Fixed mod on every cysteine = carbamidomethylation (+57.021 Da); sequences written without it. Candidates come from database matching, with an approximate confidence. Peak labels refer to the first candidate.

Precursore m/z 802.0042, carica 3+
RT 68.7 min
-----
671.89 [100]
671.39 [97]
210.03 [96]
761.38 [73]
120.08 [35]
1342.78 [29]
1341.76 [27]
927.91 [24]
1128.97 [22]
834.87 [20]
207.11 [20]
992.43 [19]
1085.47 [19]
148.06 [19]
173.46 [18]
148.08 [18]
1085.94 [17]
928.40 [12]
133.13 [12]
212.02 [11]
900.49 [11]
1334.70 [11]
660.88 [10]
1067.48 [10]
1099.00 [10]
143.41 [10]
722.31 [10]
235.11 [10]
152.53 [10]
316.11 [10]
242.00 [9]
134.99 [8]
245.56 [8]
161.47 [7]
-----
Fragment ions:
- 207.11: y3²⁺ +EEK[Label:13C(6)15N(2)]
- 834.87: y14²⁺
- 927.91: y16²⁺ +GE
- 992.43: y17²⁺ +E
- 1085.47: y19²⁺ +GE
- 1128.97: y20²⁺ +S
- 235.11: b2 +FS
- 120.08: imm. F
Proposed sequence: FSGEEGEIEDDESGTENR[Label:13C(6)15N(4)]EEK[Label:13C(6)15N(2)] (prob. 90%)
Formula: C83[13C]12H144N20[15N]6O46
Monoisotopic mass: 2402.9953 Da
Error: -1.9 ppm
Cleavages seen: 6 of 20
Source protein: Thyroid hormone receptor-associated protein 3 (THRAP3, Q9Y2W1)
Residues: 927-947
Measured neutral mass: 2402.991 Da

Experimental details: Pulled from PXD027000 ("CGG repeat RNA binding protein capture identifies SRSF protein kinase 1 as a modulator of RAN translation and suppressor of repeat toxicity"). Origin (species): Homo sapiens. Sample conditions: strain: HEK293T; material: cells; extract: FLAG pull-down of PP7-tagged RNA. Cleaved with trypsin. The spectra come from Orbitrap Fusion, and fragmentation was by HCD.